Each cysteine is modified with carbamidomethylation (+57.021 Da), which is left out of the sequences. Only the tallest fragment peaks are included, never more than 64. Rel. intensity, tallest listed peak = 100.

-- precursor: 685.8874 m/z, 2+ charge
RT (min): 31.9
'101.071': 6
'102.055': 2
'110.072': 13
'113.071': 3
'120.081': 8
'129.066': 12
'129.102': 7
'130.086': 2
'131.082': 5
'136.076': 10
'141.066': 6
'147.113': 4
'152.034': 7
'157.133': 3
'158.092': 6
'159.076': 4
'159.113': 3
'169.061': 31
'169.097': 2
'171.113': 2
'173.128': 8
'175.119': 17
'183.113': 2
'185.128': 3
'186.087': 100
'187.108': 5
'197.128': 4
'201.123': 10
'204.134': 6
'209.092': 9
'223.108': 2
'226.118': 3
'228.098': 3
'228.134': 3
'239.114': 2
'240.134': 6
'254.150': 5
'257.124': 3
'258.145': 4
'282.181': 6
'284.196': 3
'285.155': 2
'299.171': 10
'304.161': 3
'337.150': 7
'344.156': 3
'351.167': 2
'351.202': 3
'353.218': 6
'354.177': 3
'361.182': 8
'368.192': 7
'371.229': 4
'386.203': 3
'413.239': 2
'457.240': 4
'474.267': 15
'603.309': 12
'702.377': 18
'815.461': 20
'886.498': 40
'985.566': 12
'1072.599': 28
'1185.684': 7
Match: GQISVALVELGER [high]
Molecular formula: C59H103N17O20
Calculated monoisotopic mass: 1369.7565 Da
Backbone bonds with an ion: 11 of 12
Measured neutral mass: 1369.760 Da
Stretches of unproven order: G1-Q2
Identified fragments: 175.119 -> y1+, 304.161 -> y2+, 361.182 -> y3+, 474.267 -> y4+, 603.309 -> y5+, 702.377 -> y6+, 815.461 -> y7+, 886.498 -> y8+, 985.566 -> y9+, 1072.599 -> y10+, 1185.684 -> y11+, 186.087 -> b2+, 299.171 -> b3+, 386.203 -> b4+, 344.156 -> y3-NH3+, 457.240 -> y4-NH3+, 169.061 -> b2-NH3+, 368.192 -> b4-H2O+, 158.092 -> a2+, 157.133 -> internal AL-CO, 159.113 -> internal SV-CO, 169.097 -> internal SV-H2O, 171.113 -> internal VA, 173.128 -> internal IS-CO, 183.113 -> internal IS-H2O, 185.128 -> internal AL, 187.108 -> internal SV, 201.123 -> internal IS, 240.134 -> internal SVA-H2O, 258.145 -> internal SVA, 284.196 -> internal VAL, 371.229 -> internal ISVA, 413.239 -> internal ALVE, 101.071 -> immonium Q, 102.055 -> immonium E

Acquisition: Proteolytic enzyme: trypsin. Fragmentation by HCD; spectra measured on Q Exactive.